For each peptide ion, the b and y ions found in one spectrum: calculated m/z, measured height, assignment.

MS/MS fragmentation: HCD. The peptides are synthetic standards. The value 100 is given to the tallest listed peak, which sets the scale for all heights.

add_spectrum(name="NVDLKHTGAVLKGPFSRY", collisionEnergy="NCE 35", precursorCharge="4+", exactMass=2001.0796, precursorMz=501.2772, mz_array=np.array([182.081, 214.119, 286.645, 329.146, 335.171, 338.182, 363.682, 425.214, 427.730, 433.230, 468.749, 478.261, 484.272, 518.283, 520.960, 533.806, 558.654, 569.324, 570.325, 572.283, 596.997, 597.835, 630.019, 648.359, 669.336, 716.888, 726.357, 780.936, 854.452, 894.991, 967.536, 1066.604, 1194.663, 1295.711]), intensity_array=np.array([6, 14, 1, 4, 24, 2, 11, 12, 22, 1, 2, 12, 8, 1, 9, 4, 12, 5, 1, 22, 33, 14, 4, 17, 34, 28, 100, 5, 24, 1, 8, 1, 3, 2]), ann=["y(1)", "b(2)", "y(4)++", "b(3)", "y(5)++", "y(2)", "y(6)++", "y(3)", "y(7)++", "b(8)++", "b(9)++", "y(13)+++", "y(8)++", "b(10)++", "y(14)+++", "y(9)++", "y(15)+++", "y(10)++", "b(5)", "y(4)", "y(16)+++", "y(11)++", "y(17)+++", "y(12)++", "y(5)", "y(13)++", "y(6)", "y(14)++", "y(7)", "y(16)++", "y(8)", "y(9)", "y(11)", "y(12)"])

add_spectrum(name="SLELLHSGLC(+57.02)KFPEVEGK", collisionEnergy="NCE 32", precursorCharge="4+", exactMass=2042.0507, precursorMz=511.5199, mz_array=np.array([147.113, 201.123, 204.134, 329.674, 333.177, 403.208, 432.245, 443.250, 467.256, 496.582, 534.277, 547.271, 561.288, 571.971, 603.813, 614.985, 632.324, 652.680, 658.341, 675.840, 744.369, 800.911, 805.409, 806.414, 857.453, 933.504, 1110.561, 1350.672]), intensity_array=np.array([11, 50, 27, 24, 9, 12, 12, 2, 4, 17, 11, 8, 8, 18, 2, 52, 7, 6, 100, 23, 26, 15, 21, 12, 4, 5, 1, 1]), ann=["y(1)", "b(2)", "y(2)", "y(6)++", "y(3)", "y(7)++", "y(4)", "b(4)", "y(8)++", "y(13)+++", "y(14)+++", "y(9)++", "y(5)", "y(15)+++", "y(10)++", "y(16)+++", "y(11)++", "y(17)+++", "y(6)", "y(12)++", "y(13)++", "y(14)++", "y(7)", "b(14)++", "y(15)++", "y(8)", "b(10)", "y(12)"])

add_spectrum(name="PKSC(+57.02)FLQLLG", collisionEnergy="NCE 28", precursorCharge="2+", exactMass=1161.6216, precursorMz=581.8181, mz_array=np.array([189.123, 226.155, 302.207, 313.187, 367.189, 430.266, 431.218, 473.218, 487.760, 544.302, 620.286, 733.370, 850.449, 861.429, 974.513, 1065.576]), intensity_array=np.array([58, 13, 7, 2, 5, 3, 50, 3, 53, 7, 9, 25, 2, 71, 100, 2]), ann=["y(2)", "b(2)", "y(3)", "b(3)", "b(6)++", "y(4)", "b(7)++", "b(4)", "b(8)++", "b(9)++", "b(5)", "b(6)", "y(7)", "b(7)", "b(8)", "y(9)"])

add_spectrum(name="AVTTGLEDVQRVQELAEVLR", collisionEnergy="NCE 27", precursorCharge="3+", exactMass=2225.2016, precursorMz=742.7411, mz_array=np.array([171.113, 175.119, 272.160, 288.203, 373.208, 387.271, 430.230, 479.272, 516.314, 543.314, 585.809, 587.351, 606.857, 635.344, 670.886, 672.356, 699.373, 720.420, 763.894, 777.934, 787.383, 820.436, 829.478, 842.455, 886.452, 898.997, 927.508, 957.536, 978.031, 1014.510, 1028.555]), intensity_array=np.array([55, 7, 25, 4, 6, 4, 5, 2, 7, 7, 10, 10, 16, 6, 21, 7, 3, 17, 4, 38, 6, 5, 12, 75, 6, 32, 100, 9, 48, 5, 83]), ann=["b(2)", "y(1)", "b(3)", "y(2)", "b(4)", "y(3)", "b(5)", "y(8)++", "y(4)", "b(6)", "b(11)++", "y(5)", "y(10)++", "b(12)++", "y(11)++", "b(7)", "b(13)++", "y(12)++", "b(14)++", "y(13)++", "b(8)", "b(15)++", "y(7)", "y(14)++", "b(9)", "y(15)++", "y(16)++", "y(8)", "y(17)++", "b(10)", "y(18)++"])

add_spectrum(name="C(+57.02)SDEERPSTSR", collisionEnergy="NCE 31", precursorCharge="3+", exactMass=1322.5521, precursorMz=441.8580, mz_array=np.array([175.119, 352.196, 416.717, 481.239, 538.752, 547.283, 582.268]), intensity_array=np.array([37, 29, 33, 88, 100, 36, 98]), ann=["y(1)", "y(6)++", "y(7)++", "y(8)++", "y(9)++", "y(5)", "y(10)++"])

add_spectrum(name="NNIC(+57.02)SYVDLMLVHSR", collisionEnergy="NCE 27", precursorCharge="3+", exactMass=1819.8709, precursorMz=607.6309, mz_array=np.array([175.119, 200.109, 229.093, 249.643, 262.151, 306.185, 342.177, 371.705, 399.210, 428.247, 485.761, 498.278, 535.295, 611.362, 616.826, 660.342, 740.358, 742.403, 796.900, 853.921, 855.487, 966.399, 970.514, 1069.582, 1232.646, 1319.678]), intensity_array=np.array([7, 2, 56, 2, 10, 3, 24, 3, 28, 9, 8, 30, 18, 27, 19, 48, 100, 25, 42, 3, 12, 5, 35, 17, 6, 8]), ann=["y(1)", "y(3)++", "b(2)", "y(4)++", "y(2)", "y(5)++", "b(3)", "y(6)++", "y(3)", "y(7)++", "y(8)++", "y(4)", "y(9)++", "y(5)", "y(10)++", "y(11)++", "y(12)++", "y(6)", "y(13)++", "y(14)++", "y(7)", "b(8)", "y(8)", "y(9)", "y(10)", "y(11)"])

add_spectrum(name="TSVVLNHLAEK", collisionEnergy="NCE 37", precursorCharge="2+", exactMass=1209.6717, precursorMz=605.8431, mz_array=np.array([147.113, 189.087, 276.155, 288.155, 299.171, 347.193, 356.193, 387.224, 412.735, 460.277, 462.269, 500.308, 511.803, 555.319, 597.336, 614.351, 711.378, 751.410, 824.462, 864.494, 923.531, 935.531, 1022.599, 1064.573, 1109.631]), intensity_array=np.array([31, 100, 16, 57, 1, 42, 4, 17, 17, 44, 26, 2, 11, 6, 46, 1, 59, 6, 86, 4, 67, 4, 19, 2, 4]), ann=["y(1)", "b(2)", "y(2)", "b(3)", "y(5)++", "y(3)", "y(6)++", "b(4)", "y(7)++", "y(4)", "y(8)++", "b(5)", "y(9)++", "y(10)++", "y(5)", "b(6)", "y(6)", "b(7)", "y(7)", "b(8)", "y(8)", "b(9)", "y(9)", "b(10)", "y(10)"])

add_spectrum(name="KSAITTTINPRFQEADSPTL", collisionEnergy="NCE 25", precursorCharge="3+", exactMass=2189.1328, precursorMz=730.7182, mz_array=np.array([132.102, 216.134, 233.150, 287.171, 330.202, 400.255, 417.234, 592.343, 665.878, 703.398, 729.907, 794.428, 816.483, 829.947, 887.460, 930.976, 979.503, 1030.026]), intensity_array=np.array([9, 1, 4, 2, 38, 4, 7, 1, 2, 4, 6, 10, 4, 11, 39, 100, 3, 19]), ann=["y(1)", "b(2)", "y(2)", "b(3)", "y(3)", "b(4)", "y(4)", "b(11)++", "b(12)++", "b(7)", "b(13)++", "b(14)++", "b(8)", "b(15)++", "b(16)++", "b(17)++", "b(18)++", "b(19)++"])

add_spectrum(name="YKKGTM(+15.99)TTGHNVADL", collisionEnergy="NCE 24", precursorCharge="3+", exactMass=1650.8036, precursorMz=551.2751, mz_array=np.array([132.102, 247.129, 292.166, 318.166, 363.182, 363.186, 413.706, 413.710, 417.234, 420.261, 464.230, 464.234, 492.745, 531.277, 537.748, 561.274, 618.296, 667.830, 668.336, 680.830, 703.348, 725.358, 725.365, 744.877, 760.862, 826.405, 826.413, 927.453, 927.460]), intensity_array=np.array([42, 63, 6, 10, 2, 2, 1, 1, 1, 1, 3, 3, 1, 1, 1, 9, 14, 41, 28, 6, 77, 2, 2, 3, 100, 1, 1, 1, 1]), ann=["y(1)", "y(2)", "b(2)", "y(3)", "y(7)++", "b(6)++", "y(8)++", "b(7)++", "y(4)", "b(3)", "y(9)++", "b(8)++", "b(9)++", "y(5)", "y(10)++", "b(10)++", "b(11)++", "b(12)++", "y(6)", "y(13)++", "b(13)++", "y(7)", "b(6)", "y(14)++", "b(14)++", "y(8)", "b(7)", "y(9)", "b(8)"])

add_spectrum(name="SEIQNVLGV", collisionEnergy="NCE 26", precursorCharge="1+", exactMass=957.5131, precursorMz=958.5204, mz_array=np.array([217.082, 288.192, 330.166, 458.225, 501.303, 572.267, 629.362, 671.336, 742.446, 784.420, 841.441]), intensity_array=np.array([5, 4, 8, 9, 5, 26, 6, 100, 1, 28, 9]), ann=["b(2)", "y(3)", "b(3)", "b(4)", "y(5)", "b(5)", "y(6)", "b(6)", "y(7)", "b(7)", "b(8)"])